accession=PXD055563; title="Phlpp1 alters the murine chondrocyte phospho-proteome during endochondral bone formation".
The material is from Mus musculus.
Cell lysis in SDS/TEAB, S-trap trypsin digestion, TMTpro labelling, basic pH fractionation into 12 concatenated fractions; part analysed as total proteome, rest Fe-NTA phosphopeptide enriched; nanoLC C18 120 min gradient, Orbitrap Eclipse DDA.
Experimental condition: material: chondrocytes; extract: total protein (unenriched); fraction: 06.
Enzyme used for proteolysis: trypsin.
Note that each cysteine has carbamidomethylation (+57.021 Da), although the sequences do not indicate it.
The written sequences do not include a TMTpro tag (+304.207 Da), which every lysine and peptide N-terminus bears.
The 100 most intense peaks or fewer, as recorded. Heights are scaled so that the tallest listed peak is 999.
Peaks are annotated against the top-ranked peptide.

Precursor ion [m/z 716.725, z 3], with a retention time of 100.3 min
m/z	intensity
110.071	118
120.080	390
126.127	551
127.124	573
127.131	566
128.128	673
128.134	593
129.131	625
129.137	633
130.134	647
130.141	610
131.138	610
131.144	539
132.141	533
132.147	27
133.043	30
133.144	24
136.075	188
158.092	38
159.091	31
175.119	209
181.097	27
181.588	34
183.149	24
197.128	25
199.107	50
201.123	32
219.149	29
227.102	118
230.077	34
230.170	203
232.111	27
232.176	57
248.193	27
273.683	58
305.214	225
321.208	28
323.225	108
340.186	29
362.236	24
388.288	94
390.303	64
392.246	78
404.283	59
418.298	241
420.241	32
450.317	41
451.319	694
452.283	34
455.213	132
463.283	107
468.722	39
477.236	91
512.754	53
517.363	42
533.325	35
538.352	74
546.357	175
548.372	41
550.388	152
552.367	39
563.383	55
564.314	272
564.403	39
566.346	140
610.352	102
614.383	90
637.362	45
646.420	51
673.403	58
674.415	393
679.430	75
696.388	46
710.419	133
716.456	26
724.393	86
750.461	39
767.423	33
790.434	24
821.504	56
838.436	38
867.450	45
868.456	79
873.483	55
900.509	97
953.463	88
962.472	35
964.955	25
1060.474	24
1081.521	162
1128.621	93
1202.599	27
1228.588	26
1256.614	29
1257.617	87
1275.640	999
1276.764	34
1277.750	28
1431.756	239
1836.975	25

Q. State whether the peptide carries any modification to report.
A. Modifications to report: none.

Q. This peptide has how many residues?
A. Its length is 12 residues.

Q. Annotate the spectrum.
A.
immonium F 120.080
reporter ion 126.127
reporter ion 127.124
reporter ion 127.131
reporter ion 128.128
reporter ion 128.134
reporter ion 129.131
reporter ion 129.137
reporter ion 130.134
reporter ion 130.141
reporter ion 131.138
reporter ion 131.144
reporter ion 132.141
reporter ion 132.147
immonium C(cam) 133.043
reporter ion 133.144
immonium Y 136.075
whole tag 305.214
int PEL 340.186
a_1 390.303
b_1 418.298
y_1 451.319
int PELD 455.213
b_2 546.357
y_2 550.388
a_3 646.420
b_3 674.415
y_3 710.419
y_4 873.483
b_5 900.509
b_7 1128.621

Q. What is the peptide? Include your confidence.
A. IQQPELDFYCVK
Reliability: very strong, 99%
Runners-up: none close

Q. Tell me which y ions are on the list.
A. y1, y2, y3 and y4.